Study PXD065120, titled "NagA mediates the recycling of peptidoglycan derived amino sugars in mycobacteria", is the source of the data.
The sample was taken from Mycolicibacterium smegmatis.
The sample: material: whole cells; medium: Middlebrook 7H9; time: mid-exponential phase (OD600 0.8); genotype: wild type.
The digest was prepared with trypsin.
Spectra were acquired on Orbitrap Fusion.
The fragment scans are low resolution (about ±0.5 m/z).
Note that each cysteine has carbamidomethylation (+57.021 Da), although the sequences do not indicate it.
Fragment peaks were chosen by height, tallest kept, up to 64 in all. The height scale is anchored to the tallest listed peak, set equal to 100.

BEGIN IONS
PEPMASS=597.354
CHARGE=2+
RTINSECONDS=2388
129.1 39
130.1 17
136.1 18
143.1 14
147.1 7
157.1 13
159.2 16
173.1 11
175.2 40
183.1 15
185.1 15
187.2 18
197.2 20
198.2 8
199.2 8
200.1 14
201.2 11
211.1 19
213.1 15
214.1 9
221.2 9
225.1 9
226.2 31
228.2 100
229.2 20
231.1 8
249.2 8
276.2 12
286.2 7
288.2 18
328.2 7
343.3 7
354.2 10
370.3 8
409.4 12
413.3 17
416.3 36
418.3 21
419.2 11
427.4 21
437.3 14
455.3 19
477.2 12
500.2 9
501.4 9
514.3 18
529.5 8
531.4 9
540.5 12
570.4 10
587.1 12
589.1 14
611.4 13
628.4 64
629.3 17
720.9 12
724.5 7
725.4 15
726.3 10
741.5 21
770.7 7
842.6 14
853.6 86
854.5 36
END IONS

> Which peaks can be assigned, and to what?
129.1 -> y1-H2O, 147.1 -> y1, 200.1 -> a2, 211.1 -> b2-NH3, 228.2 -> b2, 286.2 -> y2-NH3, 416.3 -> y3, 427.4 -> y7++, 514.3 -> y4-NH3, 531.4 -> y4, 628.4 -> y5, 629.3 -> y5 M+1, 853.6 -> y7, 854.5 -> y7 M+1

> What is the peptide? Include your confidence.
LNIPQPDLRK [99%]